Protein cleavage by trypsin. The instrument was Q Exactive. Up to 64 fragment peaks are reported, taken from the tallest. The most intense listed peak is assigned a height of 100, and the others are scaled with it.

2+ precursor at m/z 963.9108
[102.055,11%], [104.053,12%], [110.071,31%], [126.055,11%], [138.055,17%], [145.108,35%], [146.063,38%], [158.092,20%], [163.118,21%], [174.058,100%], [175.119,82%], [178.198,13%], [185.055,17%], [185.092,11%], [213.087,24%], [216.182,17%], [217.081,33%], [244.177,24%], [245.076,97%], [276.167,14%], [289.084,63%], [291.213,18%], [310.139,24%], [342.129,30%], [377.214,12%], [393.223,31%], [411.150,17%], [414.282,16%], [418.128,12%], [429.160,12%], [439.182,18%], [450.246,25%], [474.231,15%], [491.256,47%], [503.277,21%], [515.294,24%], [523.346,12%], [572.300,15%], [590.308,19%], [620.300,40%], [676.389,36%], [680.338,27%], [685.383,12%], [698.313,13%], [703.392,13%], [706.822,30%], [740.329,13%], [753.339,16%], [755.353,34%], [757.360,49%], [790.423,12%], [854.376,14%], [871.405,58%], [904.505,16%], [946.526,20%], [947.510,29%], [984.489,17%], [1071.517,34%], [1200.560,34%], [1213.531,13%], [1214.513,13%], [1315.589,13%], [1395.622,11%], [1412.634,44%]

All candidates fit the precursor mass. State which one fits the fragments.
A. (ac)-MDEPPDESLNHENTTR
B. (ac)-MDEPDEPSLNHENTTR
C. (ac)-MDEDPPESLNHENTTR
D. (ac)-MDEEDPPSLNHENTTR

A; (ac)-MDEPPDESLNHENTTR. Matches (b and y ions) = 17 for A, 15 for B, 14 for C and 13 for D.

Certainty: firm
Assigned peaks: 175.12: y_1, 276.17: y_2, 377.21: y_3, 491.26: y_4, 620.30: y_5, 757.36: y_6, 871.41: y_7, 984.49: y_8, 1071.52: y_9, 1200.56: y_10, 1315.59: y_11, 1412.63: y_12, 706.82: y_12++, 755.35: y_13++, 174.06: b_1, 289.08: b_2, 418.13: b_3, 158.09: y_1-NH3, 474.23: y_4-NH3, 740.33: y_6-NH3, 854.38: y_7-NH3, 1395.62: y_12-NH3, 698.31: y_12-NH3++, 146.06: a_1, 185.09: PD-CO internal, 213.09: PD internal, 217.08: ES internal, 245.08: DE internal, 310.14: PPD internal, 342.13: DEP internal, 429.16: PDES internal, 439.18: DEPP internal, 102.06: imm(E), 104.05: imm(M), 110.07: imm(H)